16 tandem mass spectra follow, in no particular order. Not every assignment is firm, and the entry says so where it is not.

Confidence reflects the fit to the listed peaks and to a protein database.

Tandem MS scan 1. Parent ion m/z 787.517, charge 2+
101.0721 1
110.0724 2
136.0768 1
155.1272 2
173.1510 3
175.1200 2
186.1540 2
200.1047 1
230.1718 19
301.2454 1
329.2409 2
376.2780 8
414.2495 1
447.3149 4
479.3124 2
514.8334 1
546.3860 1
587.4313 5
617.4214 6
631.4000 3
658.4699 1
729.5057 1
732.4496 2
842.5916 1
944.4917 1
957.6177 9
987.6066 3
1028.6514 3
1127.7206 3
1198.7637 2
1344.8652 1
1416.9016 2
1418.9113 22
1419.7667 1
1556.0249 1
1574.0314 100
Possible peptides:
#1 [TMT6plex]-K[TMT6plex]AALDAVAK[TMT6plex] (secure)
Labelled peaks: 230.1718 tag ion | 376.2780 y1 | 447.3149 y2 | 479.3124 b5^2 | 514.8334 b6^2 | 546.3860 y3 | 587.4313 b1 | 617.4214 y4 | 658.4699 b2 | 729.5057 b3 | 732.4496 y5 | 842.5916 b4 | 957.6177 b5 | 987.6066 y8 | 1028.6514 b6 | 1127.7206 b7 | 1198.7637 b8 | 1574.0314 precursor

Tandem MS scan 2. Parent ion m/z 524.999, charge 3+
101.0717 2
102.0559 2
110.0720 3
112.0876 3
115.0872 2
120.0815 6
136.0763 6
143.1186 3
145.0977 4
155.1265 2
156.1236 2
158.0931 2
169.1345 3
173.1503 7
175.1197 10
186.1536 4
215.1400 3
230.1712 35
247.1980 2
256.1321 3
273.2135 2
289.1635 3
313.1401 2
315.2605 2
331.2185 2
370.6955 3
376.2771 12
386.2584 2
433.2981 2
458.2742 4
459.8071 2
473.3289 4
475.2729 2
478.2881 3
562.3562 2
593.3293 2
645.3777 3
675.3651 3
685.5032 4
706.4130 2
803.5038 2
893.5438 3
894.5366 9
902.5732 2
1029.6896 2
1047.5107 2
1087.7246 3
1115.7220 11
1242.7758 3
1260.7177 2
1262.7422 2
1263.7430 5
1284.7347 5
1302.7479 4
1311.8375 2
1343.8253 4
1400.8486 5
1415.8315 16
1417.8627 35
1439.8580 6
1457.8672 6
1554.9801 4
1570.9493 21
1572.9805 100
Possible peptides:
#1 [TMT6plex]-TSGIGIK[TMT6plex]PVSR (favoured)
Labelled peaks: 112.0876 imm R-NH3 | 158.0931 y1-NH3 | 175.1197 y1 | 230.1712 tag ion | 331.2185 b1 | 458.2742 y4 | 475.2729 b3 | 645.3777 b5 | 1087.7246 a7 | 1115.7220 b7 | 1242.7758 y10 | 1311.8375 b9 | 1572.9805 precursor

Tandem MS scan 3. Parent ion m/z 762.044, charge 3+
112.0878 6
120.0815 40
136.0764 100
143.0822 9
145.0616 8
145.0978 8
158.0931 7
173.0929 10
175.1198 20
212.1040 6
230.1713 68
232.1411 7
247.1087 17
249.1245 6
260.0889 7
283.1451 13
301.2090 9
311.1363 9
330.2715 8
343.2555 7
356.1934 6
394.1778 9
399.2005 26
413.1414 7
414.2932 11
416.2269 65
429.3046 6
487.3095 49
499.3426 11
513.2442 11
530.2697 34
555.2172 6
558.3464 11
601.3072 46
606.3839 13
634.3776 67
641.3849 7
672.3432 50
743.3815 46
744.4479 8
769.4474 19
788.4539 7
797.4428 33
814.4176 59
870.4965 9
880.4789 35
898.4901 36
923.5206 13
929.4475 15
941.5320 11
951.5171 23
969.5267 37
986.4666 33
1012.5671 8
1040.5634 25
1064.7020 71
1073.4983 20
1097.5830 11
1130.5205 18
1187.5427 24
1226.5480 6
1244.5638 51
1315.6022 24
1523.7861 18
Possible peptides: no peptide assigned

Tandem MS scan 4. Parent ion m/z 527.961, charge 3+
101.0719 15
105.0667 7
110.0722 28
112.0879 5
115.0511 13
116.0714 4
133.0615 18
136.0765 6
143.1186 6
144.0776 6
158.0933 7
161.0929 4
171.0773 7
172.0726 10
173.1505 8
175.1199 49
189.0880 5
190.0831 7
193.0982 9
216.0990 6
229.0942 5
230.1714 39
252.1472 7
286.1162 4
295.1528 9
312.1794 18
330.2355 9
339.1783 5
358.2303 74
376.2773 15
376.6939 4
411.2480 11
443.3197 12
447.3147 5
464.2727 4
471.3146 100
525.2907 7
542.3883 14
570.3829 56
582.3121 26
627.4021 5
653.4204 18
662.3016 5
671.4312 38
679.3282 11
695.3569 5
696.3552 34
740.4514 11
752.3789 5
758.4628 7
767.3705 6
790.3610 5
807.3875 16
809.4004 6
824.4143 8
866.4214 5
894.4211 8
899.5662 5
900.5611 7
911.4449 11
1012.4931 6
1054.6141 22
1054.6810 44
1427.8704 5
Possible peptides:
#1 [TMT6plex]-QLVTSQNGNVHR (secure)
Labelled peaks: 101.0719 imm Q | 110.0722 imm H | 112.0879 imm R-NH3 | 144.0776 NG-CO internal | 158.0933 y1-NH3 | 161.0929 TS-CO internal | 171.0773 TS-H2O internal | 172.0726 NG internal | 175.1199 y1 | 189.0880 TS internal | 216.0990 SQ internal | 230.1714 tag ion | 286.1162 NGN internal | 295.1528 y2-NH3 | 312.1794 y2 | 330.2355 a1 | 358.2303 b1 | 411.2480 y3 | 443.3197 a2 | 471.3146 b2 | 525.2907 y4 | 542.3883 a3 | 570.3829 b3 | 582.3121 y5 | 653.4204 b4-H2O | 671.4312 b4 | 679.3282 y6-NH3 | 696.3552 y6 | 740.4514 b5-H2O | 758.4628 b5 | 807.3875 y7-NH3 | 824.4143 y7 | 894.4211 y8-NH3 | 911.4449 y8 | 1012.4931 y9

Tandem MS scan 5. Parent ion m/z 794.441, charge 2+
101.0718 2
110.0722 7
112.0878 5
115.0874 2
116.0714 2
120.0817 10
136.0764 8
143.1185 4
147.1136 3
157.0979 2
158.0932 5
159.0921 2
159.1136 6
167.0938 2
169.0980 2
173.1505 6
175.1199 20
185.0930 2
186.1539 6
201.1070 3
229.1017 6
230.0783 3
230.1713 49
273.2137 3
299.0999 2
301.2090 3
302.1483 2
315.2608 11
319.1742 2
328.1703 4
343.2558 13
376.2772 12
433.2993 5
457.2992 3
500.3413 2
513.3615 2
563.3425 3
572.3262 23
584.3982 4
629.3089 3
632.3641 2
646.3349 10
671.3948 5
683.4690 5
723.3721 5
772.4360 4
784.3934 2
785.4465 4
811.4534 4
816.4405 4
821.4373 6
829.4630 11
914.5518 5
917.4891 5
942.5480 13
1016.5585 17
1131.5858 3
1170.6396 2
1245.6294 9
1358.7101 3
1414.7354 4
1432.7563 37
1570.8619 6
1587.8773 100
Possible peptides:
#1 [TMT6plex]-LNDVTGLPMVSGR (secure)
Labelled peaks: 112.0878 imm R-NH3 | 158.0932 y1-NH3 | 175.1199 y1 | 230.1713 tag ion | 302.1483 y3-NH3 | 315.2608 a1 | 319.1742 y3 | 328.1703 PMV internal | 343.2558 b1 | 457.2992 b2 | 572.3262 b3 | 629.3089 y6-NH3 | 646.3349 y6 | 671.3948 b4 | 772.4360 b5 | 811.4534 b6-H2O | 816.4405 y8 | 829.4630 b6 | 914.5518 a7 | 917.4891 y9 | 942.5480 b7 | 1016.5585 y10 | 1131.5858 y11 | 1170.6396 b9 | 1245.6294 y12 | 1587.8773 precursor

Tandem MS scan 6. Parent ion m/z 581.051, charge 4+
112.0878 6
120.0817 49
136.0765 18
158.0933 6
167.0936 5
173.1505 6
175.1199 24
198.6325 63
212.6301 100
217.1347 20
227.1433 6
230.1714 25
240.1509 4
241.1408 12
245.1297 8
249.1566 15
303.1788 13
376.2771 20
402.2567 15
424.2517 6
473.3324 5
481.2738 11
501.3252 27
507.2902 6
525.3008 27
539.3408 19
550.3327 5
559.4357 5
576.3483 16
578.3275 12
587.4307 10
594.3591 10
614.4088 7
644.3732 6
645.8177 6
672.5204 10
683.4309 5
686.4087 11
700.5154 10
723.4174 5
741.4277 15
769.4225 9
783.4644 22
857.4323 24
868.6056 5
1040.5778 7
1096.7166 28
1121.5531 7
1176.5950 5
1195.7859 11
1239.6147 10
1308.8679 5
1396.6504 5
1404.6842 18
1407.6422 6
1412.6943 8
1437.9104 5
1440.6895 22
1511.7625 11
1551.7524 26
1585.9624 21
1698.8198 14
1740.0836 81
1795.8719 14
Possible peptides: unassigned

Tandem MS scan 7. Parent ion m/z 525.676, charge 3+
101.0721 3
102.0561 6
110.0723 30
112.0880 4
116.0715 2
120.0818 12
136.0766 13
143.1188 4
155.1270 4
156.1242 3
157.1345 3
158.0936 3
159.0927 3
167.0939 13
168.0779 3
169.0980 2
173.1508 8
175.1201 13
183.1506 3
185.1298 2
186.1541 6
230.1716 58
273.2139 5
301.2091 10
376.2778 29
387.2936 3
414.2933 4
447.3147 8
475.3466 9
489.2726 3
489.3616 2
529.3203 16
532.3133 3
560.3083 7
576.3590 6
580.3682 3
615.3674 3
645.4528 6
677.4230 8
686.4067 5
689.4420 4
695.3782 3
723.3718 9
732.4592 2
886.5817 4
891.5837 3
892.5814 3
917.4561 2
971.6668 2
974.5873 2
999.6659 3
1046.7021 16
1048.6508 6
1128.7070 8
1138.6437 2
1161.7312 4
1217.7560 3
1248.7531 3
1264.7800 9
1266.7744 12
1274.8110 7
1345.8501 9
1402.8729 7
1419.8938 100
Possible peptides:
#1 [TMT6plex]-ALDK[TMT6plex]IEAK[TMT6plex] (secure)
Labelled peaks: 102.0561 imm E | 230.1716 tag ion | 273.2139 a1 | 301.2091 b1 | 376.2778 y1 | 414.2933 b2 | 447.3147 y2 | 529.3203 b3 | 576.3590 y3 | 689.4420 y4 | 886.5817 b4 | 971.6668 a5 | 999.6659 b5 | 1046.7021 y5 | 1128.7070 b6 | 1161.7312 y6 | 1274.8110 y7

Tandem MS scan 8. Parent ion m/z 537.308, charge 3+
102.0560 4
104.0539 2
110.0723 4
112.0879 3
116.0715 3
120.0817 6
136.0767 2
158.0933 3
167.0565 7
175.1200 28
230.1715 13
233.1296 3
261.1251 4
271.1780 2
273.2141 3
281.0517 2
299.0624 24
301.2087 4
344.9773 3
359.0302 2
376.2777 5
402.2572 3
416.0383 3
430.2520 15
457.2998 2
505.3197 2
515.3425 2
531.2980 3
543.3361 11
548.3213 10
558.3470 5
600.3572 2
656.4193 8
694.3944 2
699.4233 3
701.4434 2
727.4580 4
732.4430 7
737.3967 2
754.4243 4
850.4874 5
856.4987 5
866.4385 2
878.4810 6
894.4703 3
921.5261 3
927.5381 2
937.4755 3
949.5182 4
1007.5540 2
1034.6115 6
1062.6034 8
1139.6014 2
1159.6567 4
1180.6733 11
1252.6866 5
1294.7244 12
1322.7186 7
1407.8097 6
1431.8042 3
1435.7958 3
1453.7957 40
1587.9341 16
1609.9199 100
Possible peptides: no peptide assigned

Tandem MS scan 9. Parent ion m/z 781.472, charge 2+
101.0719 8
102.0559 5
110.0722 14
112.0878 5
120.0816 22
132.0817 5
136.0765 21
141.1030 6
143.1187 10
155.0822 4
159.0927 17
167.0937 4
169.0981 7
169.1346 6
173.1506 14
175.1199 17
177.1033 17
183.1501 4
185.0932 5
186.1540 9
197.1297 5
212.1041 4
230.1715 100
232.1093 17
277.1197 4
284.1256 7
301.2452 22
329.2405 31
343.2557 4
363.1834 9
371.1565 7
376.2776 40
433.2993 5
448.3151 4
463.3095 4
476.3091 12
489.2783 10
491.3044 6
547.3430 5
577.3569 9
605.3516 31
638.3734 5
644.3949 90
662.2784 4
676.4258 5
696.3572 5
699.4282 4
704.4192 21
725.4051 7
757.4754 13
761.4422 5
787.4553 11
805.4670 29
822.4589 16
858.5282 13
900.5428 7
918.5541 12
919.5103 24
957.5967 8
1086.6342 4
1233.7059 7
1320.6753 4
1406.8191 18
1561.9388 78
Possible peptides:
#1 [TMT6plex]-VFEVTLPGGGK[TMT6plex] (secure)
Labelled peaks: 102.0559 imm E | 120.0816 imm F | 155.0822 PG internal | 212.1041 PGG internal | 230.1715 tag ion | 277.1197 FE internal | 301.2452 a1 | 329.2405 b1 | 376.2776 y1 | 433.2993 y2 | 448.3151 a2 | 476.3091 b2 | 547.3430 y4 | 577.3569 a3 | 605.3516 b3 | 644.3949 y5 | 676.4258 a4 | 704.4192 b4 | 757.4754 y6 | 787.4553 b5-H2O | 805.4670 b5 | 858.5282 y7 | 900.5428 b6-H2O | 918.5541 b6 | 957.5967 y8 | 1086.6342 y9 | 1233.7059 y10 | 1561.9388 precursor

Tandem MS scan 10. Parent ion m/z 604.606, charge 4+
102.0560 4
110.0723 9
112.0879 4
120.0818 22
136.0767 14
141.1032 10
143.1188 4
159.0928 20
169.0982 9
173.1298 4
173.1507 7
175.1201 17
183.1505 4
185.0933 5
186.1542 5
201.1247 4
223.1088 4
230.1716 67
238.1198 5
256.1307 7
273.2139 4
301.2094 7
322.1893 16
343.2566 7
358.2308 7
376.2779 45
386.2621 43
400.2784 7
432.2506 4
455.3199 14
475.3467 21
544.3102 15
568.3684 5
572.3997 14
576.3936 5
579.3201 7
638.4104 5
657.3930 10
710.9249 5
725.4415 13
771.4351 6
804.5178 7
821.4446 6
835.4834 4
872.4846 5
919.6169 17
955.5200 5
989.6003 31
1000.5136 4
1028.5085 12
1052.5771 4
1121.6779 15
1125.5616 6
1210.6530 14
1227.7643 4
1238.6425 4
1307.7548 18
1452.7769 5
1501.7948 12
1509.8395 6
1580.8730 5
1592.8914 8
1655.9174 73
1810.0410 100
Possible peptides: no reliable match

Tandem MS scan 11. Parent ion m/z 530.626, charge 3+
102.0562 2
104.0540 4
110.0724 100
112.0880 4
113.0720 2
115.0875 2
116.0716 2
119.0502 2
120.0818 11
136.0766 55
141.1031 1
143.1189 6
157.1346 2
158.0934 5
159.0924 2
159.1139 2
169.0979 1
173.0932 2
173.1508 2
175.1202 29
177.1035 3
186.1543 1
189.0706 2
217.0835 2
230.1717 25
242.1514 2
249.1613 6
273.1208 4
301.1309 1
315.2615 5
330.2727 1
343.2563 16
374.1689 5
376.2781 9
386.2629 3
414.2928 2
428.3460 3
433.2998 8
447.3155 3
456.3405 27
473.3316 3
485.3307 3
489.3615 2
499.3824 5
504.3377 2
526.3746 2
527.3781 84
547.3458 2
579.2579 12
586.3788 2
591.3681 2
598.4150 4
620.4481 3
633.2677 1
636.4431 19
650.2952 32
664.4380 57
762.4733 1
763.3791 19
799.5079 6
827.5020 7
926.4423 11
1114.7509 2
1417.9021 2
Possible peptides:
#1 [TMT6plex]-LIAHYIAGMTDR (secure)
Labelled peaks: 104.0540 imm M | 110.0724 imm H | 112.0880 imm R-NH3 | 136.0766 imm Y | 158.0934 y1-NH3 | 175.1202 y1 | 189.0706 GM internal | 217.0835 TD internal | 230.1717 tag ion | 242.1514 IAG internal | 273.1208 y2-NH3 | 301.1309 HY internal | 315.2615 a1 | 343.2563 b1 | 374.1689 y3-NH3 | 428.3460 a2 | 456.3405 b2 | 499.3824 a3 | 527.3781 b3 | 579.2579 y5 | 633.2677 y6-NH3 | 636.4431 a4 | 650.2952 y6 | 664.4380 b4 | 763.3791 y7 | 799.5079 a5 | 827.5020 b5 | 926.4423 y8

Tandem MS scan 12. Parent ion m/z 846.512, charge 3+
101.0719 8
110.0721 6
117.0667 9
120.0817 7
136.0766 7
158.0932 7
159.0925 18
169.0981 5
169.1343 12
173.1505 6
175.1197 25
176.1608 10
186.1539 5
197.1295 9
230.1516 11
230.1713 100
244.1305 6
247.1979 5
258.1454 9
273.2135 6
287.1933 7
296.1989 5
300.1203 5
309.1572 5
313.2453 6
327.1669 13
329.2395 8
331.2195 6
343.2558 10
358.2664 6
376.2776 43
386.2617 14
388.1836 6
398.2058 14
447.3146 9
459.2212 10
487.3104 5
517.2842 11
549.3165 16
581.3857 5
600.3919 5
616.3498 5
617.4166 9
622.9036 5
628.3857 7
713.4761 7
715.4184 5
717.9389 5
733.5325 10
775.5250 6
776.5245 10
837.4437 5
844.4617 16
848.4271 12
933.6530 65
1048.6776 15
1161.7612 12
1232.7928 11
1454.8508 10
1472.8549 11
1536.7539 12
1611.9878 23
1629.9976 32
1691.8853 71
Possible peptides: unassigned

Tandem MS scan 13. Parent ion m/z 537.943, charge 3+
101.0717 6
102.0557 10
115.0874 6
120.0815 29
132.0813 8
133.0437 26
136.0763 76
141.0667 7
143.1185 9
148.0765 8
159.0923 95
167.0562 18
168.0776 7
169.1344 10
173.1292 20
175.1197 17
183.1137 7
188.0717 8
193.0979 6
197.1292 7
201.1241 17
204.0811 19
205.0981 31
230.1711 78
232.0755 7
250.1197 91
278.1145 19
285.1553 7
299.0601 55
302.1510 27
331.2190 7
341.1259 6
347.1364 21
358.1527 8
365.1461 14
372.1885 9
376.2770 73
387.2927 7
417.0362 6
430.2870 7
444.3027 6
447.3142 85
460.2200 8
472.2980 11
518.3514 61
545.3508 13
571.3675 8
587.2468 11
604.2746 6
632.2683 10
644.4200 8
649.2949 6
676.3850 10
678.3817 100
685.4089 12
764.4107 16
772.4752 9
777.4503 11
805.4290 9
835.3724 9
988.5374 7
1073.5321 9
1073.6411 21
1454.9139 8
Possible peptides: no confident match

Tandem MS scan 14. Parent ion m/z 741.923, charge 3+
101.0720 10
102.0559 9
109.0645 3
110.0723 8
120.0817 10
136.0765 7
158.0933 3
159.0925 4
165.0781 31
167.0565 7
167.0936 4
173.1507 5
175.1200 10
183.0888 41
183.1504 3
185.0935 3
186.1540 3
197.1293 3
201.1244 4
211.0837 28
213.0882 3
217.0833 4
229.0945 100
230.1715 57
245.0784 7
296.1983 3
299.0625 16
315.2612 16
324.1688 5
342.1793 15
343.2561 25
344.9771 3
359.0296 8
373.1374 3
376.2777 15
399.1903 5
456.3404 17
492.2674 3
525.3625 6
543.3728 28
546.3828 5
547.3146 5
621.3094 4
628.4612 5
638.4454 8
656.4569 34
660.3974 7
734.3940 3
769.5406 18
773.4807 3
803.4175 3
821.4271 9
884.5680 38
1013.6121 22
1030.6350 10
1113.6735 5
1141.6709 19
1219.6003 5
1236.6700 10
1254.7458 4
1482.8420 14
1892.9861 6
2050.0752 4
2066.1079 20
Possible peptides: unknown

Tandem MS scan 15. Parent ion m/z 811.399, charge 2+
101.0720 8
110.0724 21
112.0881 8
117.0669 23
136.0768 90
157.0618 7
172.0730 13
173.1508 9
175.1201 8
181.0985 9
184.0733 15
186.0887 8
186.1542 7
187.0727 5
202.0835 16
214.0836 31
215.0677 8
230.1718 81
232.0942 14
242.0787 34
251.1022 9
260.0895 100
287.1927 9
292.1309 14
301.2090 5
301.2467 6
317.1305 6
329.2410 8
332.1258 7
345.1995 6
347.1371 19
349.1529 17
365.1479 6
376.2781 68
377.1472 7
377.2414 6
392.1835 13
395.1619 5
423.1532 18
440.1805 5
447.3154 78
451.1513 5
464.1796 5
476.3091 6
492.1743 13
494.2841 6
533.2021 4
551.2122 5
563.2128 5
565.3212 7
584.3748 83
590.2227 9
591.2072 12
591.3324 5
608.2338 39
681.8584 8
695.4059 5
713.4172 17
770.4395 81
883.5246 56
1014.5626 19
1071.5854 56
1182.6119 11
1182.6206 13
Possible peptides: unidentified

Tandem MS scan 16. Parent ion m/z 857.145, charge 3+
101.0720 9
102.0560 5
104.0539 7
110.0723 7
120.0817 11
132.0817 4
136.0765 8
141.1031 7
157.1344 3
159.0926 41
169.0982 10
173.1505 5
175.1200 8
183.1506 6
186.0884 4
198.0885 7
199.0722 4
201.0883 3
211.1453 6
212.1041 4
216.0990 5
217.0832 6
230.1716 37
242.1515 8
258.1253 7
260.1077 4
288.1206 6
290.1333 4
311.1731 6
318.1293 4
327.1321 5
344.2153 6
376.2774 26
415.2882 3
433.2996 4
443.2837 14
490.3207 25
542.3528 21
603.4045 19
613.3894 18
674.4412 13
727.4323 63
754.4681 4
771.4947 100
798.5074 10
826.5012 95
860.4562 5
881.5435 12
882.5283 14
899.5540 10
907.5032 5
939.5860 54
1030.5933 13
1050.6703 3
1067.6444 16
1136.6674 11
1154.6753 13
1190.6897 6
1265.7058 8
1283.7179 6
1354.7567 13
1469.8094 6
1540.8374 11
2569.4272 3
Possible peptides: not identified

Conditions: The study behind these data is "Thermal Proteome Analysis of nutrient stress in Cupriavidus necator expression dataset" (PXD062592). organism=Cupriavidus necator H16. Cleaved with trypsin. Recorded on Q Exactive. These are deconvoluted peaks, so an ion of higher charge, the precursor included, can appear at its 1+ m/z.